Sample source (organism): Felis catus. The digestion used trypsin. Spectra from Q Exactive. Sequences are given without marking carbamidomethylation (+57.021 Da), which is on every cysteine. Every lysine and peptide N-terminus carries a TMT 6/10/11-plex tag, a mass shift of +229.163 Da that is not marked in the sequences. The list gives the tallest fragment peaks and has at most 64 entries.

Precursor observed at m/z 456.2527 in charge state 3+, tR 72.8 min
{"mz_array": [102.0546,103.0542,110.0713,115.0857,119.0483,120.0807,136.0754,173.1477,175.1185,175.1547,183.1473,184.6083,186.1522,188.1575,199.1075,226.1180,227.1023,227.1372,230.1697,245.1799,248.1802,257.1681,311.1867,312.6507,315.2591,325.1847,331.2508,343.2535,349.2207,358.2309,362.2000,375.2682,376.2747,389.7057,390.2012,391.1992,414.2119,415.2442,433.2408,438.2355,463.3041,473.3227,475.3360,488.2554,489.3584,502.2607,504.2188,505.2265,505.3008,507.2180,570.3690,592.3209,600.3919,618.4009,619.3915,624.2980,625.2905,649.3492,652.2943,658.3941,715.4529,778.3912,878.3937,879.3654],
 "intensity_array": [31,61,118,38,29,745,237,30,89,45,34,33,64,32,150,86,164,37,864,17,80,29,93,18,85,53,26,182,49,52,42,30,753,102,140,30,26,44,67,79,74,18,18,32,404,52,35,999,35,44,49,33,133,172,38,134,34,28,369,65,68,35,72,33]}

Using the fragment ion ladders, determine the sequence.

The precursor sits at m/z 456.2527 with charge 3+, so the neutral mass is 1365.736 Da.

y ions read from the C-terminal end; the starting point is water plus a proton (19.018):
y1 376.2747: +357.2569 = K(+229.16)
y2 489.3584: +113.0837 = L/I
y3 618.4009: +129.0425 = E
y4 715.4529: +97.0520 = P
From the last y ion up to MH+: 651.29 = an unresolved gap

b series read N-terminus first; origin at a proton (1.007):
b1 390.2012: +389.1939 = C(+57.02) with the terminal +229.16
b2 505.2265: +115.0253 = D
b3 652.2943: +147.0678 = F
b5 878.3937: +226.0994 = possibly E + P
Whole peptide (MH+, less water) minus the last b ion: 470.34 = possibly K(+229.16) + L/I

We match the spectrum to CDFPEIK, calculated mass 1365.737 Da. The ladders do not distinguish L from I.

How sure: confident, 99%
Explained peaks: 505.2265 b2; 230.1697 tag ion; 376.2747 y1; 120.0807 immonium F; 489.3584 y2; 652.2943 b3; 618.4009 y3; 227.1023 PE internal; 199.1075 PE-CO internal; 390.2012 b1; 624.2980 a3; 600.3919 y3-H2O; 878.3937 b5; 715.4529 y4; 358.2309 y4 2+; 102.0546 immonium E; 245.1799 y2 2+